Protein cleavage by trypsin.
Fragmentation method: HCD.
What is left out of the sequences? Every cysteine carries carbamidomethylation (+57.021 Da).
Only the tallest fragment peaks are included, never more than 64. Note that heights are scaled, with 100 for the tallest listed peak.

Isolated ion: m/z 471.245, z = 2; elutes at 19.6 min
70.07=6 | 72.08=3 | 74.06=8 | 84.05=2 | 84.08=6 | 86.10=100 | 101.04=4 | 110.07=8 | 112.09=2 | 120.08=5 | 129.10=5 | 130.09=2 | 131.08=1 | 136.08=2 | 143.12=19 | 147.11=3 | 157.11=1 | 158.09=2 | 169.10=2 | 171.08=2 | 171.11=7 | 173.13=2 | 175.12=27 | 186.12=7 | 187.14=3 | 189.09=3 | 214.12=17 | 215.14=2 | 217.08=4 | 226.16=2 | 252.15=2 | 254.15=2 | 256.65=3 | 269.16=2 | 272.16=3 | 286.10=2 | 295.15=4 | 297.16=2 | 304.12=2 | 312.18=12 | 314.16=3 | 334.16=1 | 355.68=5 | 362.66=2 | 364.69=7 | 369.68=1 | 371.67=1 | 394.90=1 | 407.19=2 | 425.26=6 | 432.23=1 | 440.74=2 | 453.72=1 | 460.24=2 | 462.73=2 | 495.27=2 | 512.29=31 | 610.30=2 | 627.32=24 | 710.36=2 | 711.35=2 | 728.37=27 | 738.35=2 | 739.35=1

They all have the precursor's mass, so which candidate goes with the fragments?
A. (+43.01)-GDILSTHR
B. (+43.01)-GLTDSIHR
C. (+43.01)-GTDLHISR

Choice B, (+43.01)-GLTDSIHR.

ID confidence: firm, 99%
Fragment matches: immonium T at 74.06, immonium L/I at 86.10, b1 at 101.04, immonium H at 110.07, immonium R-NH3 at 112.09, y1-H2O at 157.11, y1-NH3 at 158.09, y1 at 175.12, a2 at 186.12, int(LT-CO) at 187.14, int(TD-CO) at 189.09, b2 at 214.12, int(LT) at 215.14, int(TD) at 217.08, y4^2 at 256.65, int(TDS-H2O) at 286.10, y2-NH3 at 295.15, b3-H2O at 297.16, int(TDS) at 304.12, y2 at 312.18, y5^2 at 314.16, y6-H2O^2 at 355.68, y6^2 at 364.69, y3 at 425.26, p-NH3^2 at 462.73, y4-NH3 at 495.27, y4 at 512.29, y5 at 627.32, y6-H2O at 710.36, y6 at 728.37